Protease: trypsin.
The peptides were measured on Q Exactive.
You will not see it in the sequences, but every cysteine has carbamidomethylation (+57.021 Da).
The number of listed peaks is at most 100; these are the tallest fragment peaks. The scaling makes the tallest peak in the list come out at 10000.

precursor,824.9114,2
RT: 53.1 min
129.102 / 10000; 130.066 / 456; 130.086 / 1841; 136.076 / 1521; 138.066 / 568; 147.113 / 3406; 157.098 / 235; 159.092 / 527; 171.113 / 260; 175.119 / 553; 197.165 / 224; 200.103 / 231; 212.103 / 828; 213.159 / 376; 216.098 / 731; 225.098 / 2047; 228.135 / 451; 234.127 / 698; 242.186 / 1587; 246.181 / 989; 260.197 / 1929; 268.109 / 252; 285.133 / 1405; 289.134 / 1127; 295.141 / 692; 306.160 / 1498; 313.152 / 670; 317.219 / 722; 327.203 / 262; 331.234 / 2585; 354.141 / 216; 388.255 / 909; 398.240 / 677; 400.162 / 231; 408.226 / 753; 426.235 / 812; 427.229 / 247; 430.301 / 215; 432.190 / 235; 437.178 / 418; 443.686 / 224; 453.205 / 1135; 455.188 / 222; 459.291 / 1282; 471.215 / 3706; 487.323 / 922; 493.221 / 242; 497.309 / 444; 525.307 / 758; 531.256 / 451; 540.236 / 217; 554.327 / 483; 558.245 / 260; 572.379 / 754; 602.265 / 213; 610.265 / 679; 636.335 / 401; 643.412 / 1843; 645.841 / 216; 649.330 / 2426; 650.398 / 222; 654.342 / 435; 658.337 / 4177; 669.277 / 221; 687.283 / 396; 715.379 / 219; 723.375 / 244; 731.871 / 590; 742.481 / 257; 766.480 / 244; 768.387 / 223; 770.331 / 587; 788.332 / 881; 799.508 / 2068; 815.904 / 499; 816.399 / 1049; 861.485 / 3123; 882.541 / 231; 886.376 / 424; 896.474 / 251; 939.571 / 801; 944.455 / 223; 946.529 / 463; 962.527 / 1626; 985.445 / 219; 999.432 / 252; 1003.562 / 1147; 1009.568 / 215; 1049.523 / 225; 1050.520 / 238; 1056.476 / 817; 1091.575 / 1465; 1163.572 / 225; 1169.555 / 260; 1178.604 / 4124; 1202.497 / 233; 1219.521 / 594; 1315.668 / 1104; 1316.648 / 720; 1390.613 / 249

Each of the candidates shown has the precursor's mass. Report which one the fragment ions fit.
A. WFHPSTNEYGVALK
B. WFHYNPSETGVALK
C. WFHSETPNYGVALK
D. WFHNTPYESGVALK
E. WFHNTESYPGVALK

Option C. Matched b and y ions by option: 14 for A, 12 for B, 19 for C, 12 for D and 12 for E.

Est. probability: 99%
Assignments: 129.102 is y(1)-H2O, 130.086 is y(1)-NH3, 136.076 is Y immonium, 147.113 is y(1), 157.098 is internal GV, 159.092 is W immonium, 171.113 is internal VA, 212.103 is internal PN, 225.098 is internal HS, 228.135 is internal GVA, 242.186 is y(2)-H2O, 260.197 is y(2), 285.133 is internal FH, 295.141 is internal TPN-H2O, 306.160 is a(2), 313.152 is internal TPN, 331.234 is y(3), 354.141 is internal HSE, 430.301 is y(4), 432.190 is internal PNYG, 453.205 is b(3)-H2O, 455.188 is internal HSET, 471.215 is b(3), 487.323 is y(5), 531.256 is internal PNYGV, 540.236 is b(4)-H2O, 558.245 is b(4), 610.265 is b(10)²⁺, 649.330 is y(12)-H2O²⁺, 658.337 is y(12)²⁺, 669.277 is b(5)-H2O, 687.283 is b(5), 731.871 is y(13)²⁺, 770.331 is b(6)-H2O, 788.332 is b(6), 815.904 is precursor-H2O²⁺, 816.399 is precursor-NH3²⁺, 861.485 is y(8), 962.527 is y(9), 999.432 is b(8), 1091.575 is y(10), 1178.604 is y(11), 1202.497 is b(10)-NH3, 1219.521 is b(10), 1315.668 is y(12)